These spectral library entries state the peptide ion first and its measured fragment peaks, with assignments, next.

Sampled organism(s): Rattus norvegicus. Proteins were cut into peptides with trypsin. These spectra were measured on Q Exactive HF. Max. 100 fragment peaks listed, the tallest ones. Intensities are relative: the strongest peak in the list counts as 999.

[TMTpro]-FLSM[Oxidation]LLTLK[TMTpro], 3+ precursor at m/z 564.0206
- 120.081 [52] "imm. F"
- 125.071 [17]
- 136.076 [29]
- 152.107 [10]
- 153.066 [116]
- 169.134 [21]
- 179.170 [11]
- 183.113 [12]
- 187.144 [111] "int. LT-CO"
- 197.128 [33] "int. LT-H2O"
- 199.181 [23] "int. LL-CO"
- 215.139 [80] "int. LT"
- 217.064 [71] "int. SM[Oxidation]-H2O"
- 227.176 [11] "int. LL"
- 230.170 [78]
- 232.177 [17]
- 233.132 [21]
- 233.180 [49]
- 235.075 [15] "int. SM[Oxidation]"
- 305.215 [84] "whole tag"
- 310.213 [26] "int. LLT-H2O"
- 328.223 [22] "int. LLT"
- 348.159 [10] "int. LSM[Oxidation]"
- 348.257 [15]
- 388.289 [45]
- 406.262 [11]
- 424.288 [37] "a1"
- 450.317 [33]
- 451.320 [784] "y1"
- 452.283 [295] "b1"
- 461.305 [17]
- 505.331 [35]
- 533.327 [11]
- 537.373 [25] "a2"
- 546.393 [10] "y2-H2O"
- 548.373 [17]
- 566.370 [50]
- 582.394 [10]
- 624.404 [19] "a3"
- 633.386 [23]
- 634.389 [772] "b3-H2O"
- 647.442 [42] "y3-H2O"
- 651.395 [15]
- 652.399 [368] "b3"
- 664.449 [29]
- 665.452 [701] "y3"
- 668.394 [24]
- 675.437 [43]
- 689.432 [32]
- 707.445 [72]
- 717.426 [118]
- 731.501 [14]
- 735.437 [226] "b4-CH4SO"
- 760.526 [76] "y4-H2O"
- 778.536 [120] "y4"
- 781.424 [394] "b4-H2O"
- 797.436 [17]
- 798.432 [35]
- 799.435 [999] "b4"
- 802.515 [34]
- 820.526 [66]
- 844.583 [15]
- 848.520 [123] "b5-CH4SO"
- 873.608 [15] "y5-H2O"
- 880.473 [11]
- 884.524 [85] "a5"
- 891.621 [23] "y5"
- 912.518 [369] "b5"
- 933.610 [28]
- 961.606 [20] "b6-CH4SO"
- 1025.602 [19] "b6"
- 1044.641 [48]
- 1062.654 [37] "b7-CH4SO"
- 1108.640 [34] "b7-H2O"
- 1129.728 [333]
- 1193.728 [11]
- 1447.906 [15]
- 1608.038 [16]
Confidence: 0.99

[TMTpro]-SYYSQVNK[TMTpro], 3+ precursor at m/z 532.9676
- 110.071 [78]
- 136.076 [365] "imm. Y"
- 169.097 [12]
- 175.119 [48]
- 178.086 [47]
- 181.061 [31]
- 183.113 [55]
- 194.648 [22]
- 198.087 [30]
- 199.071 [18]
- 200.139 [25]
- 211.108 [13]
- 216.098 [138]
- 220.645 [54]
- 223.108 [921]
- 230.170 [95]
- 232.177 [18]
- 233.092 [13]
- 233.180 [23]
- 251.103 [180]
- 270.145 [26]
- 277.155 [45]
- 283.185 [12] "y2++"
- 298.140 [14]
- 305.214 [131] "whole tag"
- 323.225 [78]
- 333.183 [23]
- 371.240 [13]
- 387.744 [17]
- 388.288 [120]
- 402.714 [24]
- 433.273 [38]
- 439.280 [44]
- 440.283 [999]
- 450.316 [12]
- 451.320 [297] "y1"
- 458.231 [18]
- 461.304 [26]
- 468.257 [12]
- 485.283 [102]
- 494.262 [12]
- 496.272 [58]
- 509.304 [25]
- 527.315 [62] "a2"
- 537.300 [214] "b2-H2O"
- 547.354 [17] "y2-H2O"
- 548.336 [96] "y2-NH3"
- 554.328 [32]
- 555.310 [274] "b2"
- 564.360 [30]
- 565.363 [750] "y2"
- 572.336 [143]
- 576.331 [50]
- 603.346 [32]
- 629.323 [14]
- 631.341 [64]
- 647.405 [25] "y3-NH3"
- 655.377 [36]
- 657.720 [15]
- 659.335 [46]
- 664.431 [412] "y3"
- 665.357 [26]
- 673.900 [34]
- 683.368 [120]
- 690.378 [57] "a3"
- 700.361 [58] "b3-H2O"
- 718.374 [376] "b3"
- 718.885 [41]
- 746.368 [25]
- 752.390 [13]
- 775.464 [78] "y4-NH3"
- 777.410 [50] "a4"
- 787.395 [106] "b4-H2O"
- 792.489 [24] "y4"
- 805.405 [85] "b4"
- 822.430 [17]
- 852.415 [17]
- 879.522 [33] "y5"
- 908.016 [15]
- 933.464 [37] "b5"
- 957.504 [13]
- 1008.512 [19]
- 1111.619 [90]
- 1164.636 [24]
- 1173.645 [14]
- 1186.657 [13]
- 1189.667 [30]
- 1226.665 [41]
- 1274.629 [29]
- 1276.626 [53]
- 1282.646 [28]
- 1284.652 [47]
- 1286.667 [69]
- 1288.660 [40]
- 1315.659 [27]
- 1329.770 [37]
- 1367.734 [32]
- 1440.776 [280]
- 1466.760 [13]
- 1596.897 [129] "prec"
Confidence: 0.99

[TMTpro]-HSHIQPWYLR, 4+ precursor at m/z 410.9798
- 110.071 [579] "imm. H"
- 112.087 [25] "imm. R-NH3"
- 115.087 [30]
- 116.071 [51]
- 119.049 [29]
- 120.081 [75]
- 125.071 [53]
- 136.076 [447] "imm. Y"
- 156.113 [51]
- 157.108 [14] "y1-H2O"
- 158.092 [88] "y1-NH3"
- 159.092 [419] "imm. W"
- 163.098 [24]
- 170.060 [45]
- 175.119 [492] "y1"
- 179.093 [61]
- 181.097 [35]
- 187.087 [25]
- 197.103 [73] "int. SH-CO"
- 207.088 [20] "int. SH-H2O"
- 207.113 [58]
- 207.643 [94]
- 208.072 [13]
- 209.092 [17]
- 213.461 [28]
- 221.640 [68] "b1++"
- 223.155 [26]
- 225.098 [61] "int. SH"
- 228.171 [13]
- 230.170 [13]
- 238.134 [19]
- 242.150 [25] "int. IQ"
- 249.160 [147] "int. YL-CO"
- 256.144 [149] "int. PW-CO"
- 265.156 [26] "b2++"
- 271.177 [112] "y2-NH3"
- 277.155 [48] "int. YL"
- 284.139 [93] "int. PW"
- 288.203 [351] "y2"
- 305.214 [71] "whole tag"
- 319.187 [43]
- 322.155 [29]
- 323.225 [69]
- 333.183 [40]
- 338.182 [25] "int. SHI"
- 375.728 [20]
- 378.267 [26]
- 381.219 [42] "b4-H2O++"
- 381.740 [27]
- 389.734 [21]
- 414.278 [78] "a1"
- 416.229 [31]
- 434.239 [79] "y3-NH3"
- 440.283 [25]
- 442.273 [224] "b1"
- 445.252 [34] "b5-H2O++"
- 447.203 [24] "int. PWY"
- 451.266 [992] "y3"
- 460.283 [20]
- 466.242 [20] "int. SHIQ"
- 499.292 [47]
- 501.310 [39] "a2"
- 502.783 [15] "b6++"
- 511.295 [91] "b2-H2O"
- 528.302 [15]
- 529.305 [280] "b2"
- 531.291 [13]
- 533.326 [33]
- 546.332 [13]
- 581.799 [20]
- 603.293 [14]
- 604.364 [18]
- 620.319 [21] "y4-NH3"
- 620.325 [14]
- 620.359 [293]
- 634.347 [18]
- 637.345 [326] "y4"
- 638.369 [818] "a3"
- 648.354 [351] "b3-H2O"
- 666.364 [999] "b3"
- 670.384 [31]
- 716.384 [11]
- 717.372 [18] "y5-NH3"
- 733.442 [27]
- 734.399 [339] "y5"
- 751.453 [337] "a4"
- 779.448 [334] "b4"
- 796.475 [230]
- 842.453 [16]
- 845.430 [19] "y6-NH3"
- 879.512 [125] "a5"
- 890.481 [76] "b5-NH3"
- 907.507 [534] "b5"
- 917.591 [23]
- 959.538 [107]
- 1025.534 [29]
- 1127.609 [18]
- 1145.618 [105]
- 1162.645 [84]
- 1211.695 [15]
Confidence: 0.99

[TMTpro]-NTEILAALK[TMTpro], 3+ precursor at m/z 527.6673
- 110.071 [27]
- 115.087 [23] "int. AA-CO"
- 120.081 [146]
- 136.076 [58]
- 143.082 [17] "int. AA"
- 153.066 [20]
- 157.097 [11]
- 157.134 [56] "int. LA-CO"
- 159.092 [91]
- 171.113 [12]
- 173.128 [15]
- 175.119 [21]
- 185.092 [63]
- 185.129 [49] "int. LA"
- 187.087 [11]
- 199.181 [14] "int. IL-CO"
- 201.123 [11]
- 215.139 [26]
- 227.176 [15] "int. IL"
- 230.170 [46]
- 232.177 [11]
- 233.180 [24]
- 240.098 [14]
- 249.160 [17]
- 256.166 [21] "int. LAA"
- 301.103 [12]
- 302.172 [14]
- 305.215 [59] "whole tag"
- 322.188 [17]
- 323.225 [17]
- 331.140 [10]
- 348.257 [13]
- 383.211 [14]
- 388.162 [11]
- 388.288 [35]
- 392.247 [37]
- 419.258 [41] "b1"
- 434.257 [56]
- 450.317 [28]
- 451.320 [588] "y1"
- 461.305 [11]
- 491.315 [42]
- 502.295 [29] "b2-H2O"
- 520.306 [90] "b2"
- 538.353 [33]
- 552.368 [25]
- 563.402 [17]
- 564.404 [325] "y2"
- 565.298 [143]
- 577.345 [16]
- 605.322 [11]
- 605.358 [146]
- 621.353 [65] "a3"
- 631.338 [85] "b3-H2O"
- 635.442 [233] "y3"
- 648.345 [40]
- 649.348 [899] "b3"
- 650.389 [11]
- 666.417 [16]
- 671.393 [12]
- 676.416 [12]
- 678.382 [100]
- 706.479 [160] "y4"
- 723.432 [68]
- 734.438 [77] "a4"
- 744.421 [21] "b4-H2O"
- 747.403 [26]
- 752.428 [40]
- 758.426 [15]
- 761.430 [39]
- 762.432 [999] "b4"
- 765.414 [45]
- 777.462 [41]
- 819.563 [34] "y5"
- 821.448 [70]
- 834.435 [26]
- 839.459 [48]
- 852.444 [11]
- 855.479 [29]
- 875.516 [163] "b5"
- 917.472 [11]
- 935.481 [21]
- 946.554 [52] "b6"
- 1017.590 [35] "b7"
- 1425.899 [12]
Confidence: 0.99

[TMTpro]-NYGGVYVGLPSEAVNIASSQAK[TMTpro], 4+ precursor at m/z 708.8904
- 110.071 [201]
- 120.081 [149]
- 136.076 [671] "imm. Y"
- 141.102 [48]
- 143.118 [65]
- 157.097 [74] "int. GV"
- 167.082 [96] "int. PS-H2O"
- 175.119 [77]
- 185.092 [143] "int. PS"
- 200.140 [97] "int. NI-CO"
- 214.119 [113] "int. VN"
- 216.098 [63] "int. SQ"
- 228.134 [94] "int. NI"
- 230.170 [188]
- 232.177 [48]
- 233.180 [75]
- 235.144 [158] "int. VY-CO"
- 263.139 [110] "int. VY"
- 285.156 [61] "int. AVN"
- 288.119 [81] "int. SEA"
- 289.192 [46]
- 296.125 [197] "int. PSE-H2O"
- 305.215 [194] "whole tag"
- 314.135 [243] "int. PSE"
- 320.161 [121] "int. GVY"
- 323.225 [148]
- 357.177 [46]
- 367.162 [50]
- 385.173 [523] "int. PSEA"
- 388.289 [120]
- 440.283 [365]
- 451.320 [999] "y1"
- 452.283 [87]
- 466.230 [65]
- 484.241 [157] "int. PSEAV"
- 499.216 [49]
- 522.358 [864] "y2"
- 524.325 [44]
- 548.375 [46]
- 554.326 [153] "a2"
- 564.404 [81]
- 565.295 [95] "b2-NH3"
- 581.257 [108]
- 582.321 [602] "b2"
- 598.284 [251] "int. PSEAVN"
- 610.315 [133]
- 632.406 [58] "y3-H2O"
- 633.390 [159] "y3-NH3"
- 639.343 [188] "b3"
- 644.356 [89]
- 650.417 [197] "y3"
- 653.396 [104]
- 668.370 [62] "a4"
- 679.339 [160] "b4-NH3"
- 679.400 [64]
- 681.391 [196]
- 696.365 [613] "b4"
- 711.368 [157]
- 733.387 [57]
- 737.449 [264] "y4"
- 750.411 [143]
- 751.378 [90]
- 764.427 [83]
- 767.439 [375] "a5"
- 778.405 [148] "b5-NH3"
- 788.458 [60]
- 795.433 [507] "b5"
- 806.472 [56] "y5-H2O"
- 807.433 [47]
- 814.407 [121]
- 824.481 [487] "y5"
- 835.427 [51]
- 842.400 [48]
- 844.452 [97]
- 863.496 [75]
- 895.518 [457] "y6"
- 911.484 [85]
- 913.476 [110]
- 930.501 [160] "a6"
- 941.470 [102] "b6-NH3"
- 958.496 [236] "b6"
- 969.486 [96]
- 998.492 [71]
- 1008.605 [78] "y7"
- 1029.572 [54] "a7"
- 1057.566 [175] "b7"
- 1084.669 [355]
- 1088.681 [311]
- 1097.561 [96] "b8-NH3"
- 1114.585 [226] "b8"
- 1122.645 [130] "y8"
- 1199.679 [116] "a9"
- 1210.649 [136] "b9-NH3"
- 1227.672 [419] "b9"
- 1244.803 [536]
- 1256.701 [46]
- 1261.710 [85]
- 1262.813 [70]
- 1540.798 [43] "b12"
- 1965.046 [238]
Confidence: 0.99